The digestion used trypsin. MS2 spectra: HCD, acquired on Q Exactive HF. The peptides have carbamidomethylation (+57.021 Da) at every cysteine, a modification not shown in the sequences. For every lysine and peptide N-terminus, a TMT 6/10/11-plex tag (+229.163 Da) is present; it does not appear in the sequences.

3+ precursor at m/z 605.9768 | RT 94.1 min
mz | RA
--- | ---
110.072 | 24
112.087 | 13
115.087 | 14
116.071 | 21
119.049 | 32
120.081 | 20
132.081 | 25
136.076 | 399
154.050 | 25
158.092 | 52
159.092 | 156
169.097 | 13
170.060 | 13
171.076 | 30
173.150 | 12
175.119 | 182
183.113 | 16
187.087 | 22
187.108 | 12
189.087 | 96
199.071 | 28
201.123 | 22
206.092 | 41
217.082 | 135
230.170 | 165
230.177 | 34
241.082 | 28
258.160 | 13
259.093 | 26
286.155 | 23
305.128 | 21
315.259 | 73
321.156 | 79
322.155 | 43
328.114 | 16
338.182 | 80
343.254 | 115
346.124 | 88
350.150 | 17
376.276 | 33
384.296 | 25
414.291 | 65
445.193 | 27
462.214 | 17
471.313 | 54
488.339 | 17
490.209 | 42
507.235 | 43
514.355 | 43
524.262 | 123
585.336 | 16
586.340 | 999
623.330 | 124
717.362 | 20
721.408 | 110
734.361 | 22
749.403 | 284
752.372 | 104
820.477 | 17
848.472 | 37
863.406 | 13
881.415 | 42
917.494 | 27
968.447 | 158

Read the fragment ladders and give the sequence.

With a charge of 3+, the precursor at m/z 605.9768 amounts to 1814.909 Da as a neutral molecule.

y ladder from the C-terminus, baseline water + proton = 19.018:
y1 175.119: +156.101 = R
y2 338.182: +163.063 = Y
y3 524.262: +186.080 = W
y4 623.330: +99.068 = V
y5 752.372: +129.042 = E
y6 881.415: +129.043 = E
y7 968.447: +87.032 = S
Delta mass, final y ion to intact peptide (MH+): 847.47 = a stretch that the mass alone does not identify

From the N-terminus, the b series, with one proton (1.007) as its origin:
b1 343.254: +342.247 = L/I with the terminal +229.16
b2 414.291: +71.037 = A
b3 471.313: +57.022 = G
b4 586.340: +115.027 = D
b5 749.403: +163.063 = Y
b6 848.472: +99.069 = V

The assignment is IAGDYVSEEVWYR, and calculation gives its mass as 1814.904 Da. Note that the steps do not separate L from I.

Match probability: 99%
Annotated peaks:
586.340 b4
136.076 immonium Y
749.403 b5
175.119 y1
230.170 intact tag
968.447 y7
159.092 immonium W
217.082 int. SE
623.330 y4
524.262 y3
343.254 b1
721.408 a5
752.372 y5
189.087 int. SE-CO
346.124 int. SEE
338.182 y2
321.156 y2-NH3
315.259 a1
414.291 b2
471.313 b3
158.092 y1-NH3
507.235 y3-NH3
322.155 int. WY-CO
881.415 y6
848.472 b6
241.082 int. EE-H2O
199.071 int. SE-H2O
917.494 b7-H2O
445.193 int. VSEE
259.093 int. EE
286.155 int. VW
734.361 y5-H2O
350.150 int. WY
820.477 a6
328.114 int. SEE-H2O
112.087 immonium R-NH3
863.406 y6-H2O
258.160 int. VW-CO
169.097 int. VS-H2O
187.108 int. VS